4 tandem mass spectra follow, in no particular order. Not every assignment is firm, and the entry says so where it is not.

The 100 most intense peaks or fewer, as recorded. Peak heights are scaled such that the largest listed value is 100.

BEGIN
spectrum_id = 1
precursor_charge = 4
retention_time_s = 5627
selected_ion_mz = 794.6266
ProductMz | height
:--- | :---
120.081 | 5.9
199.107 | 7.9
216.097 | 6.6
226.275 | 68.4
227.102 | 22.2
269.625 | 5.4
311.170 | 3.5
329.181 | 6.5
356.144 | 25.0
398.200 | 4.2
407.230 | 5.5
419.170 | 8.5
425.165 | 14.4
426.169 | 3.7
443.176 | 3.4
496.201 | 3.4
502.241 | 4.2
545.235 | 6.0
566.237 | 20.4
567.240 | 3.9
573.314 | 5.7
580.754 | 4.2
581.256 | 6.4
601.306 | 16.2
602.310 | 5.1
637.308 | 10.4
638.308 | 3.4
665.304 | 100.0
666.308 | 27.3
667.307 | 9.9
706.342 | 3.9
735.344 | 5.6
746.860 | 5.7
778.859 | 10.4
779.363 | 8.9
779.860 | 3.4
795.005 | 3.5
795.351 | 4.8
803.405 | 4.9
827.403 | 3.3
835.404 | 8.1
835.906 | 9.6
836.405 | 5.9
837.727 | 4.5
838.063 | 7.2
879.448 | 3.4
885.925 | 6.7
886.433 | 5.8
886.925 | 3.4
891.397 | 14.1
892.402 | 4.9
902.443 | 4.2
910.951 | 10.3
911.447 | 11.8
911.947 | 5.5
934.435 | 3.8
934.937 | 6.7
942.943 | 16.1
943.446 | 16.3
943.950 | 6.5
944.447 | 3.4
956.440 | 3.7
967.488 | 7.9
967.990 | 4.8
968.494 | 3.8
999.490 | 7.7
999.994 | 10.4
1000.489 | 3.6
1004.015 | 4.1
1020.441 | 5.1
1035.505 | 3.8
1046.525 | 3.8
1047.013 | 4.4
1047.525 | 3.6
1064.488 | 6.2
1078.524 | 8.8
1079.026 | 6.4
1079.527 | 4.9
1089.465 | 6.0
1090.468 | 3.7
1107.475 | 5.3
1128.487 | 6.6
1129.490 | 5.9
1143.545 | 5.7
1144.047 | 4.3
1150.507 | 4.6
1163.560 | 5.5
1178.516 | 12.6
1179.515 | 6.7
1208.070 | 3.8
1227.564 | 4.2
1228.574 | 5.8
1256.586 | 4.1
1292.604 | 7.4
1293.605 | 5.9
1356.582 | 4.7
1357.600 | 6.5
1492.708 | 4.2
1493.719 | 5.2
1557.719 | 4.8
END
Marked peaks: 120.08 -> immonium F, 199.11 -> internal PE-CO, 216.10 -> internal NT, 227.10 -> internal PE, 269.63 -> y4 2+, 311.17 -> internal INT-H2O, 329.18 -> internal INT, 356.14 -> internal PEE, 419.17 -> b3, 443.18 -> internal PEES, 502.24 -> b4-CH4SO, 545.24 -> b9-H2O 2+, 566.24 -> b4, 567.24 -> b4 isotope, 580.75 -> b10-H2O 2+, 601.31 -> b5-CH4SO, 602.31 -> b5-CH4SO isotope, 637.31 -> a5, 638.31 -> a5 isotope, 665.30 -> b5, 666.31 -> b5 isotope, 667.31 -> b5 2nd isotope, 735.34 -> y12 2+, 778.86 -> y13 2+, 779.36 -> y13 2+ isotope, 779.86 -> y13 2+ 2nd isotope, 827.40 -> b7-CH4SO, 835.40 -> y14 2+, 835.91 -> y14 2+ isotope, 836.41 -> y14 2+ 2nd isotope, 837.73 -> y22 3+, 838.06 -> y22 3+ isotope, 885.93 -> y15 2+, 886.43 -> y15 2+ isotope, 891.40 -> b7, 892.40 -> b7 isotope, 934.44 -> y16-NH3 2+, 934.94 -> y16-NH3 2+ isotope, 942.94 -> y16 2+, 943.45 -> y16 2+ isotope, 943.95 -> y16 2+ 2nd isotope, 944.45 -> y16 2+ 3rd isotope, 956.44 -> b8-CH4SO, 999.49 -> y17 2+, 999.99 -> y17 2+ isotope, 1000.49 -> y17 2+ 2nd isotope, 1020.44 -> b8, 1078.52 -> y19 2+, 1079.03 -> y19 2+ isotope, 1079.53 -> y19 2+ 2nd isotope, 1089.47 -> b9-H2O, 1090.47 -> b9-H2O isotope, 1107.48 -> b9, 1128.49 -> y9, 1129.49 -> y9 isotope, 1178.52 -> b10, 1179.52 -> b10 isotope, 1227.56 -> y10, 1228.57 -> y10 isotope, 1356.58 -> y11
Possible sequences:
  RM(+15.99)DFVPEESAINTLSIEVDKDTMDM(+31.99)LK	0.55
  RM(+15.99)DFVPEESAINTLSIEVDKDTM(+31.99)DMLK	0.30
Positional isomers that this scan does not fully resolve.

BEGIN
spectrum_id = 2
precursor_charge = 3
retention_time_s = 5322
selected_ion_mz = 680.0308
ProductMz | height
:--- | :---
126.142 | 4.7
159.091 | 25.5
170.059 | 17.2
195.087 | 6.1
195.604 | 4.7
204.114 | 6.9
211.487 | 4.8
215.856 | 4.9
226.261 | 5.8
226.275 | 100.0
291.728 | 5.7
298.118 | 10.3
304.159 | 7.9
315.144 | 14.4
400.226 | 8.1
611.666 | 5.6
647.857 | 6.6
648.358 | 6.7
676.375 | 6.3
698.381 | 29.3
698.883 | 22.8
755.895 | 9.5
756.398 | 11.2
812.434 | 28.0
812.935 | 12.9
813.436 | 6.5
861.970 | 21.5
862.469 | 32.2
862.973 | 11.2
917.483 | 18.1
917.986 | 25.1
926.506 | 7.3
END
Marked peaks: 159.09 -> immonium W, 298.12 -> b2-NH3, 304.16 -> y2, 315.14 -> b2, 400.23 -> y6 2+, 647.86 -> y11 2+, 648.36 -> y11 2+ isotope, 698.38 -> y12 2+, 698.88 -> y12 2+ isotope, 755.90 -> y13 2+, 756.40 -> y13 2+ isotope, 812.43 -> y14 2+, 812.94 -> y14 2+ isotope, 813.44 -> y14 2+ 2nd isotope, 861.97 -> y15 2+, 862.47 -> y15 2+ isotope, 862.97 -> y15 2+ 2nd isotope, 917.48 -> y16-NH3 2+, 917.99 -> y16-NH3 2+ isotope
Possible sequences:
  WQVIDTPGILDRPLEER as its M+1 isotope	0.90

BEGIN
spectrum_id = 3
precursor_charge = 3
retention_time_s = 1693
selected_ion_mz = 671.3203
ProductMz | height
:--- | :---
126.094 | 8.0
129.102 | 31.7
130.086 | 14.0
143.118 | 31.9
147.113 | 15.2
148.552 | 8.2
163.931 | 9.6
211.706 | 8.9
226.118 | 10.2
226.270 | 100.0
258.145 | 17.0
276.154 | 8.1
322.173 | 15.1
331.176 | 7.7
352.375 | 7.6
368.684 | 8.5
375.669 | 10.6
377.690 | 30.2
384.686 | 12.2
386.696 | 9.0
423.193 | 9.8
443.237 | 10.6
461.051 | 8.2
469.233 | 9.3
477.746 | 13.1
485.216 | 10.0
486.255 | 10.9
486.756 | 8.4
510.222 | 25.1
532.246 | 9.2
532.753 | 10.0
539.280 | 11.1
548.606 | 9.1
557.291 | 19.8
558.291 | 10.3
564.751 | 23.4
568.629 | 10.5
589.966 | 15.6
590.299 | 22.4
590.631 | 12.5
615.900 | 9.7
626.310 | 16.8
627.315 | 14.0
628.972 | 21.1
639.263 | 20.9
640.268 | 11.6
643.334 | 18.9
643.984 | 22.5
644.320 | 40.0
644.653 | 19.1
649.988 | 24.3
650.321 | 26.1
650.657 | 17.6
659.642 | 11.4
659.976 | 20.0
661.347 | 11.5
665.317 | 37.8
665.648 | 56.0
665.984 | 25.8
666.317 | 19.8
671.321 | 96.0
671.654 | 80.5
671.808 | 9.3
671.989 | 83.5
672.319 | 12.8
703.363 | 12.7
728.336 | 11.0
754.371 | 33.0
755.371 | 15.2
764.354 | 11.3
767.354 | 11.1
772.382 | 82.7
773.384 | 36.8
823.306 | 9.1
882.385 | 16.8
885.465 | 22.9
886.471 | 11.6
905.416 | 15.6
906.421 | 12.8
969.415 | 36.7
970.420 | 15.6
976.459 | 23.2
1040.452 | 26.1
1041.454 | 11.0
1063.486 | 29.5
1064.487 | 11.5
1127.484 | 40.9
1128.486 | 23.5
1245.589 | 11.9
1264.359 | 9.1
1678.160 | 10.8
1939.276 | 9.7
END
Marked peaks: 129.10 -> y1-H2O, 130.09 -> y1-NH3, 147.11 -> y1, 258.15 -> y2-H2O, 276.15 -> y2, 375.67 -> y6-NH3 2+, 377.69 -> b7-H2O 2+, 386.70 -> b7 2+, 423.19 -> y3, 443.24 -> b8 2+, 469.23 -> b4-NH3, 477.75 -> b9-H2O 2+, 485.22 -> y8 2+, 486.26 -> b4, 510.22 -> y4, 539.28 -> b5-H2O, 557.29 -> b5, 558.29 -> b5 isotope, 626.31 -> b6-H2O, 627.32 -> b6-H2O isotope, 639.26 -> y5, 640.27 -> y5 isotope, 644.32 -> b6, 649.99 -> parent-CH4SO 3+, 650.32 -> parent-CH4SO 3+ isotope, 650.66 -> parent-CH4SO 3+ 2nd isotope, 665.32 -> parent-H2O 3+, 665.65 -> parent-NH3 3+, 665.98 -> parent-NH3 3+ isotope, 666.32 -> parent-NH3 3+ 2nd isotope, 671.32 -> parent 3+, 671.65 -> parent 3+ isotope, 671.99 -> parent 3+ 2nd isotope, 672.32 -> parent 3+ 3rd isotope, 703.36 -> y6-CH4SO, 728.34 -> y13 2+, 754.37 -> b7-H2O, 755.37 -> b7-H2O isotope, 767.35 -> y6, 772.38 -> b7, 773.38 -> b7 isotope, 882.39 -> y7, 885.47 -> b8, 886.47 -> b8 isotope, 905.42 -> y8-CH4SO, 906.42 -> y8-CH4SO isotope, 969.42 -> y8, 970.42 -> y8 isotope, 976.46 -> y9-CH4SO, 1040.45 -> y9, 1041.45 -> y9 isotope, 1063.49 -> y10-CH4SO, 1064.49 -> y10-CH4SO isotope, 1127.48 -> y10, 1128.49 -> y10 isotope, 1245.59 -> b12
Possible sequences:
  E(+14.02)DKVASQLSASDKESM(+15.99)EK	0.35
  EDK(+14.02)VASQLSASDKESM(+15.99)EK	0.30
  ED(+14.02)KVASQLSASDKESM(+15.99)EK	0.25
Positional isomers that this scan does not fully resolve.

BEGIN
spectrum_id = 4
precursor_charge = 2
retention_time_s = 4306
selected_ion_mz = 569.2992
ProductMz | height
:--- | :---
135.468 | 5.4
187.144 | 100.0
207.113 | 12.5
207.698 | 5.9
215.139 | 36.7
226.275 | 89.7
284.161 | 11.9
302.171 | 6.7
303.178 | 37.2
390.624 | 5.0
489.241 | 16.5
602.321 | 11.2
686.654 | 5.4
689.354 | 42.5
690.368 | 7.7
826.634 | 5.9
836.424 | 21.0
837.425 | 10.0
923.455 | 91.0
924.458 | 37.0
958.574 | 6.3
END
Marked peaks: 187.14 -> a2, 215.14 -> b2, 284.16 -> b3-H2O, 302.17 -> b3, 303.18 -> y3, 489.24 -> y5, 602.32 -> y6, 689.35 -> y7, 836.42 -> y8, 837.43 -> y8 isotope, 923.46 -> y9, 924.46 -> y9 isotope
Possible sequences:
  TLSFSIADGAR	0.99

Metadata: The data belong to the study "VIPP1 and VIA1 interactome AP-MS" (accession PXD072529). The study covers Synechocystis sp. PCC 6803 and Chlamydomonas reinhardtii. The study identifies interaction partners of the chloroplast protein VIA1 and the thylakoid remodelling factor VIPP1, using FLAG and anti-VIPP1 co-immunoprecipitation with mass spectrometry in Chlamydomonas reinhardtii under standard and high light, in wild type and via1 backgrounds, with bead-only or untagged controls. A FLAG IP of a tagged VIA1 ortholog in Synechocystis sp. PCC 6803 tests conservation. Sample conditions: extract: co-immunoprecipitation eluate, in-gel trypsin digest. The proteins had been digested by trypsin. Ions fragmented via HCD.